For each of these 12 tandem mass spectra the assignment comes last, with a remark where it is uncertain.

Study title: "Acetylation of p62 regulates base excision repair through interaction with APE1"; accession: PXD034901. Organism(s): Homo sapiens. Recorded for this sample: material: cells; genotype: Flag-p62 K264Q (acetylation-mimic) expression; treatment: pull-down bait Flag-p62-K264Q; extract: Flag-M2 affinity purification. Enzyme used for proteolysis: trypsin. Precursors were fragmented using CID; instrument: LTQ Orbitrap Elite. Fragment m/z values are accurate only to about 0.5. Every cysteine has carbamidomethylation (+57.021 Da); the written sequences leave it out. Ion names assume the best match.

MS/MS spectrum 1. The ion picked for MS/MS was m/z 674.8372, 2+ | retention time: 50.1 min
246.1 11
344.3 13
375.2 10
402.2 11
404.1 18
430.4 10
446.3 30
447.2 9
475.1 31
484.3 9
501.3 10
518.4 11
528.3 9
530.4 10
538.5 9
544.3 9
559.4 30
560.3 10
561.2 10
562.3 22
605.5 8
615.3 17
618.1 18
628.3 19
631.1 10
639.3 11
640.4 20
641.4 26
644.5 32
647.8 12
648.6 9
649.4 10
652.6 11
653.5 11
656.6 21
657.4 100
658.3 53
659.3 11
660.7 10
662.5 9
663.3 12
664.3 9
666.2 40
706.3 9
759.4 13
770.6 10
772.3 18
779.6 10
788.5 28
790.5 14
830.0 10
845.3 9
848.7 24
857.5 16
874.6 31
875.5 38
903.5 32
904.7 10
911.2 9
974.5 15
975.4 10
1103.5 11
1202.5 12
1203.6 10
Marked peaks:
  246.1 y2 +VK
  375.2 y3 +E
  446.3 y4 +A
  559.4 y5 +I
  759.4 y7 +SI
  874.6 y8 +D
  344.3 b3 +[Formyl]-SLD
  475.1 b4 +M
  790.5 b7 +DSI
  903.5 b8 +I
  974.5 b9 +A
  1103.5 b10 +E
  1202.5 b11 +V
  857.5 y8-NH3
  772.3 b7-H2O
  562.3 a5
  666.2 parent-H2O++
  560.3 y5 isotope
  904.7 b8 isotope
  975.4 b9 isotope
  1203.6 b11 isotope
Peptide call: [Formyl]-SLDMDSIIAEVK
Estimated confidence: 85%

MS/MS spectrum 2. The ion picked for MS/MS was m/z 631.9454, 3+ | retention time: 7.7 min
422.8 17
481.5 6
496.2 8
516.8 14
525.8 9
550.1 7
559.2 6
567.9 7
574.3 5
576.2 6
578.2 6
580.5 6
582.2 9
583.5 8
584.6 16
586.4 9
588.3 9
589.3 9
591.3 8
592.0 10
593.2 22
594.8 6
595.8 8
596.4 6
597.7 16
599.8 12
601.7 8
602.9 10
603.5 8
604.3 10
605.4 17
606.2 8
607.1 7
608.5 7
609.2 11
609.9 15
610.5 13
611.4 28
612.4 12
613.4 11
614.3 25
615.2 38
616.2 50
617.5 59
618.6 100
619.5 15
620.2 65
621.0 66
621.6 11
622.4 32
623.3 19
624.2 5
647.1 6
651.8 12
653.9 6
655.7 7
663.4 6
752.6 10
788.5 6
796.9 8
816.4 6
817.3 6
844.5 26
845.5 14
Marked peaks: nothing assigned
Peptide call: none found

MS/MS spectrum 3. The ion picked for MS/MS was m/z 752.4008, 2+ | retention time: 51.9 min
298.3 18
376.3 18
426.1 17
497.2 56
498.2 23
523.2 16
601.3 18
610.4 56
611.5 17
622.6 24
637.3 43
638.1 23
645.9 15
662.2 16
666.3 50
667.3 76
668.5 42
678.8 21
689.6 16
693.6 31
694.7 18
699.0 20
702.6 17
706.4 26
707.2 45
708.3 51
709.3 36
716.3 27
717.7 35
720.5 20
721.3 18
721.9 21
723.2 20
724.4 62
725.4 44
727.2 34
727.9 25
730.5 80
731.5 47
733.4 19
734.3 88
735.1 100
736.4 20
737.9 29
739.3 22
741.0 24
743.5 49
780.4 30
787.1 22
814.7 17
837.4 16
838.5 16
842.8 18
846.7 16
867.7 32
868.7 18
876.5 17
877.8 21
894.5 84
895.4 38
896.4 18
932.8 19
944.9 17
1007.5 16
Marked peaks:
  376.3 y3 +NSR
  523.2 y4 +F
  637.3 y5 +N
  724.4 y6 +S
  837.4 y7 +L
  894.5 y8 +G
  1007.5 y9 +L
  298.3 b3 +[Formyl]-GLV
  497.2 b5 +QA
  610.4 b6 +L
  667.3 b7 +G
  780.4 b8 +L
  743.5 parent-H2O++
  498.2 b5 isotope
  611.5 b6 isotope
  638.1 y5 isotope
  668.5 b7 isotope
  895.4 y8 isotope
Peptide call: [Formyl]-GLVQALGLSNFNSR
Estimated confidence: 90%

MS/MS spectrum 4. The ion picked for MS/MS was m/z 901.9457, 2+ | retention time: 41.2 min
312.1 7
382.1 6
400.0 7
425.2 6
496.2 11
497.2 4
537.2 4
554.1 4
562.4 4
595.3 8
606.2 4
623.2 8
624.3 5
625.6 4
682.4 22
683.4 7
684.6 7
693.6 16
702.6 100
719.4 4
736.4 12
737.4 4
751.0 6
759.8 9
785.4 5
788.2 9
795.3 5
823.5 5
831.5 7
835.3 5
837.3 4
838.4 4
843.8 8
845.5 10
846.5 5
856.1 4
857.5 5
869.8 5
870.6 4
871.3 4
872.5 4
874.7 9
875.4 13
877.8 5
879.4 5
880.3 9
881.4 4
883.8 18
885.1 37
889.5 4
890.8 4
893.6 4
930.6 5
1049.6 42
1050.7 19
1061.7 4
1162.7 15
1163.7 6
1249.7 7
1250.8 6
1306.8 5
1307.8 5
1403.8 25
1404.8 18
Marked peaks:
  312.1 y2 +HR
  425.2 y3 +L
  496.2 y4 +A
  595.3 y5 +V
  682.4 y6 +S
  845.5 y7 +Y
  1049.6 y9 +FG
  1162.7 y10 +L
  1249.7 y11 +S
  1306.8 y12 +G
  1403.8 y13 +P
  702.6 y13++
  759.8 y14++ +N
  788.2 y15++ +G
  823.5 y16++ +A
  497.2 b5
  693.6 y13-H2O++
  382.1 b4-H2O
  537.2 b6-NH3
  623.2 b7-H2O
  736.4 b8-H2O
  683.4 y6 isotope
  846.5 y7 isotope
  1050.7 y9 isotope
  1163.7 y10 isotope
  1250.8 y11 isotope
  1307.8 y12 isotope
  1404.8 y13 isotope
Peptide call: [Formyl]-EAGNPGSLFGYSVALHR
Estimated confidence: 85%

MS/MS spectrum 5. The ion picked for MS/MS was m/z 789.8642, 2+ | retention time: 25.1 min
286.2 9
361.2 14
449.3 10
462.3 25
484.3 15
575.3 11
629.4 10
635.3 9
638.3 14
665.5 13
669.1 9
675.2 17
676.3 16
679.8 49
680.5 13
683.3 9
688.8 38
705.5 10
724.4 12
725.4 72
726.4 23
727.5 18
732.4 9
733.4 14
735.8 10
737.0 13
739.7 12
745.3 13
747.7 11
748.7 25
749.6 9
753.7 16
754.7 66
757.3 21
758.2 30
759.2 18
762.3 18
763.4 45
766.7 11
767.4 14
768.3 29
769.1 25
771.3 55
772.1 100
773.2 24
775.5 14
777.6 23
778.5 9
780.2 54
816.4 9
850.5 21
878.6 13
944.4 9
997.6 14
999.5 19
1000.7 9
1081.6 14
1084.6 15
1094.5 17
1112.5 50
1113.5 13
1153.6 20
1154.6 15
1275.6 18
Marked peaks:
  361.2 y3 +LTK
  462.3 y4 +T
  575.3 y5 +L
  763.4 y7 +ST
  850.5 y8 +S
  997.6 y9 +M[Oxidation]
  1112.5 y10 +S[Formyl]
  1275.6 y11 +Y
  638.3 y11++
  688.8 y12++ +T
  732.4 y13++ +S
  816.4 b7
  286.2 b3-H2O
  1113.5 y10 isotope
Peptide call: DSTYS[Formyl]M[Oxidation]SSTLTLTK
Estimated confidence: 60%
Close rivals: DSTYSM[Oxidation]S[Formyl]STLTLTK (30%)

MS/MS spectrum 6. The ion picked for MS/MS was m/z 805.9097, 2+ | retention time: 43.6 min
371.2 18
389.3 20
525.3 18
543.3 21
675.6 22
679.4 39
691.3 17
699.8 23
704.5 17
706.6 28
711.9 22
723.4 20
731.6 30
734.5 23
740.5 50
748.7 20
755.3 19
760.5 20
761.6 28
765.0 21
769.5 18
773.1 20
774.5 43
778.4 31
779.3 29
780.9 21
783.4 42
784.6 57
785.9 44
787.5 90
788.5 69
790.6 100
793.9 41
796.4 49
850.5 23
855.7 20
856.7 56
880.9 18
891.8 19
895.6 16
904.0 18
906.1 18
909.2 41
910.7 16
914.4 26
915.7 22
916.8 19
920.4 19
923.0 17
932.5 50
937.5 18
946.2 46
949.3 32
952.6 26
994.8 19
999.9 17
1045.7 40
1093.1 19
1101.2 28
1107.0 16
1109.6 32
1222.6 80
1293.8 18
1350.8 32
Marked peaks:
  389.3 y3 +QEL
  761.6 y7
  932.5 y9 +GN
  1045.7 y10 +I
  1293.8 y12 +TF
  679.4 b6
  850.5 b8 +GN
  937.5 b9 +S
  1109.6 b11 +TA
  1222.6 b12 +I
  1350.8 b13 +Q
  371.2 y3-H2O
Peptide call: M[Oxidation]AVTFIGNSTAIQEL
Estimated confidence: 99%

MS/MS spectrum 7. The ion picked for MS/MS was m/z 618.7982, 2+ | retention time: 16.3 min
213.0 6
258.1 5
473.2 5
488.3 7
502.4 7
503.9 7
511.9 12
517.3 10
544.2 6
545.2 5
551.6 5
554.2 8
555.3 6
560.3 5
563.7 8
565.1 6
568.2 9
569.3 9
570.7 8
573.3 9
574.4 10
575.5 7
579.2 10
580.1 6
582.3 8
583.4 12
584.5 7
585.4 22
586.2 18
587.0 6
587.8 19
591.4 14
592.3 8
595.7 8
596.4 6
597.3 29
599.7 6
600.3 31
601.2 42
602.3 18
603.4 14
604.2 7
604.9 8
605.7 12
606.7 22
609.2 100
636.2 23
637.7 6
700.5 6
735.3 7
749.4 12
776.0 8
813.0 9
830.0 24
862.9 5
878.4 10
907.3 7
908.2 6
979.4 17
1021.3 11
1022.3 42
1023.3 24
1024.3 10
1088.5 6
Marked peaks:
  636.2 y5
  749.4 y6 +I
  878.4 y7 +E
  979.4 y8 +T
  554.2 y9++ +K
  258.1 b2 +[Formyl]-TK
  488.3 b4 +TE
  601.2 b5 +I
  573.3 a5
  602.3 b5 isotope
Peptide call: [Formyl]-TKTEISEMNR
Estimated confidence: 30%
Close rivals: T[Formyl]KTEISEMNR (5%)

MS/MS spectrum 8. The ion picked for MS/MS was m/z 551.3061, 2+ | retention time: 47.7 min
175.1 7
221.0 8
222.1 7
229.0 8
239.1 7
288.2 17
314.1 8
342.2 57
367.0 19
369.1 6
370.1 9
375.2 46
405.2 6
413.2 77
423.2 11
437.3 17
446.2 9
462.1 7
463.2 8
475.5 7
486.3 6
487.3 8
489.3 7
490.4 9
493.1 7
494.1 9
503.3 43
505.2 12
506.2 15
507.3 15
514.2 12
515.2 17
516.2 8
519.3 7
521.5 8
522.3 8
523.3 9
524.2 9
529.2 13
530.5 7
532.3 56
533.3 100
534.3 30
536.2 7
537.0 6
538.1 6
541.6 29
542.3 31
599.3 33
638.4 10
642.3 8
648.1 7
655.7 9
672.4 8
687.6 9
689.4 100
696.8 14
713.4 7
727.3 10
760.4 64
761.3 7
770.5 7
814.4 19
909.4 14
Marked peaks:
  175.1 y1 +R
  288.2 y2 +L
  375.2 y3 +S
  503.3 y4 +Q
  689.4 y5 +W
  760.4 y6 +A
  437.3 y7++ +L
  494.1 y8++ +L
  229.0 b2 +[Formyl]-SL
  342.2 b3 +L
  413.2 b4 +A
  599.3 b5 +W
  727.3 b6 +Q
  814.4 b7 +S
  486.3 y4-NH3
  672.4 y5-NH3
  909.4 b8-H2O
  314.1 a3
  542.3 parent-H2O++
  761.3 y6 isotope
Peptide call: [Formyl]-SLLAWQSLR
Estimated confidence: 90%

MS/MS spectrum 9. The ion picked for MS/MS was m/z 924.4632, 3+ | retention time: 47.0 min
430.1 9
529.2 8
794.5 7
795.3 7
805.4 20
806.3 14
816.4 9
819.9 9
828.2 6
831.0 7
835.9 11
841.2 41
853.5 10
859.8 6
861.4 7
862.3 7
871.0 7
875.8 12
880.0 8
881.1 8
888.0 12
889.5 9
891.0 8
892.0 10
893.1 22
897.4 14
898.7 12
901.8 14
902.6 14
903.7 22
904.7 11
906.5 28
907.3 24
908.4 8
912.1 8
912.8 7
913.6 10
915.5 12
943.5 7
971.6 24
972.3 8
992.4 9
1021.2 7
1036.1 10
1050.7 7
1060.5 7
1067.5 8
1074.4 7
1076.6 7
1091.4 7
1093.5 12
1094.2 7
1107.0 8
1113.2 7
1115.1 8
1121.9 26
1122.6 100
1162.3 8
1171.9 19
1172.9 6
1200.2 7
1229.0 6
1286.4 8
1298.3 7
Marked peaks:
  805.4 y14++
  841.2 y15++ +A
  971.6 y18++ +GGF
  1036.1 y19++ +E
  1093.5 y20++ +D
  1122.6 y21++ +G
  1171.9 y22++ +V
  853.5 y24+++ +TN
  430.1 b4
  529.2 b5 +V
  1091.4 b11
  1162.3 b12 +A
  1050.7 b20++
  1200.2 b23++ +GLE
  1074.4 b11-NH3
Peptide call: [Formyl]-DATNVGDEGGFAPNILENKEGLELLK
Estimated confidence: 30%

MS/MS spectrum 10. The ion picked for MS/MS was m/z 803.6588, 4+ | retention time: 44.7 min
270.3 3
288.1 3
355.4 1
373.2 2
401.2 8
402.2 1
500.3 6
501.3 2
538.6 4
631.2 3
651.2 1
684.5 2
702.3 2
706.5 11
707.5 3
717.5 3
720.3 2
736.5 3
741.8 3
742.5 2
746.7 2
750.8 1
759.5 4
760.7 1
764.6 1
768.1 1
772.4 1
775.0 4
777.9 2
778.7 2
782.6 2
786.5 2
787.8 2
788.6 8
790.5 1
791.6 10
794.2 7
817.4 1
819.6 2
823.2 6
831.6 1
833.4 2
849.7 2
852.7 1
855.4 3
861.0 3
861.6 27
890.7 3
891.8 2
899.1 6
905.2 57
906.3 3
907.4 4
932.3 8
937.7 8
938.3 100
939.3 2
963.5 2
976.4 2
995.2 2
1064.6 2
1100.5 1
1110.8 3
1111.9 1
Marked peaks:
  706.5 y6
  890.7 y8 +AL
  1110.8 y10 +GY
  861.6 y24+++
  500.3 b5
  631.2 b6 +M
  833.4 b8 +DS
  791.6 b16-H2O++
  401.2 b4 or y3
  905.2 y25+++ or b18++
  938.3 y26+++ or b27+++
  501.3 b5 isotope
  707.5 y6 isotope
  891.8 y8 isotope
  1111.9 y10 isotope
Peptide call: [Formyl]-TTGIVMDSGDGVTHTVPIYEGYALPHAILR
Estimated confidence: 55%
Close rivals: T[Formyl]TGIVMDSGDGVTHTVPIYEGYALPHAILR (5%); TT[Formyl]GIVMDSGDGVTHTVPIYEGYALPHAILR (5%)

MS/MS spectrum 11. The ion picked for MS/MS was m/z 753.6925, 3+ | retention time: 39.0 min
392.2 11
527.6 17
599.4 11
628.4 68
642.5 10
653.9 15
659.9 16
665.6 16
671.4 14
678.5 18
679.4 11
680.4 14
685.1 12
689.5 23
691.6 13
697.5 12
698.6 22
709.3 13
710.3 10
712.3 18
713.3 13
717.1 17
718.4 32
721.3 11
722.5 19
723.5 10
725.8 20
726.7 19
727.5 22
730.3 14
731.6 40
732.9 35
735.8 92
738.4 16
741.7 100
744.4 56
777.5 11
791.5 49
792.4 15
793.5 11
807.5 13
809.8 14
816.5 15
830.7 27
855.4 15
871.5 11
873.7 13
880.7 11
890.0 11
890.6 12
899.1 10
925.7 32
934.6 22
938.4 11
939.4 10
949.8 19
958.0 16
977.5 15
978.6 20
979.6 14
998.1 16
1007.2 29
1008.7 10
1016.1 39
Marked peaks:
  628.4 y6
  791.5 y7 +Y
  938.4 y8 +M[Oxidation]
  741.7 y14++
  899.1 y17++ +NTV
  934.6 y18++ +A
  1016.1 y19++ +Y
  392.2 b3 +DLY
  777.5 b7
  890.6 b8 +L
  977.5 b9 +S
  816.5 b15++
  792.4 y7 isotope
Peptide call: DLYANTVLSGGTT[Formyl]M[Oxidation]YPGIADR
Estimated confidence: 35%
Close rivals: DLYANTVLSGGT[Formyl]TM[Oxidation]YPGIADR (30%); DLYANTVLS[Formyl]GGTTM[Oxidation]YPGIADR (20%)

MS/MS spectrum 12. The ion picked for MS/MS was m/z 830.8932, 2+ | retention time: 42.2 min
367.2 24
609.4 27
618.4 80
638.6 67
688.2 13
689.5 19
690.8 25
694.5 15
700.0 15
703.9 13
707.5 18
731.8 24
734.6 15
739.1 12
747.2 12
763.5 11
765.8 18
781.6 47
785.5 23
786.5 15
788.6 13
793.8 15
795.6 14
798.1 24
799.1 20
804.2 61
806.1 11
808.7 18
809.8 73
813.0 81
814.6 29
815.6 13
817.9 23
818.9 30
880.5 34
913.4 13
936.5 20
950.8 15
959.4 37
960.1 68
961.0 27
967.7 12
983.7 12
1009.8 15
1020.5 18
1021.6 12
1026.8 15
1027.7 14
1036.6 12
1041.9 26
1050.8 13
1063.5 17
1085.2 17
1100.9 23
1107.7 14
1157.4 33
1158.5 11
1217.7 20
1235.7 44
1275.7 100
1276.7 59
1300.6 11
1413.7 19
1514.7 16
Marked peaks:
  694.5 y6
  781.6 y7 +S
  1009.8 y9 +EV
  1235.7 y11 +PE
  618.4 y11++
  700.0 y12++ +Y
  1300.6 b11
  1413.7 b12 +L
  1514.7 b13 +T
  1217.7 y11-H2O
  1036.6 b9-H2O
  763.5 b6-H2O or y7-H2O
  880.5 y8 or b7
Peptide call: [Formyl]-SFYPEEVSSM[Oxidation]VLTK
Estimated confidence: 75%
Close rivals: S[Formyl]FYPEEVSSM[Oxidation]VLTK (10%)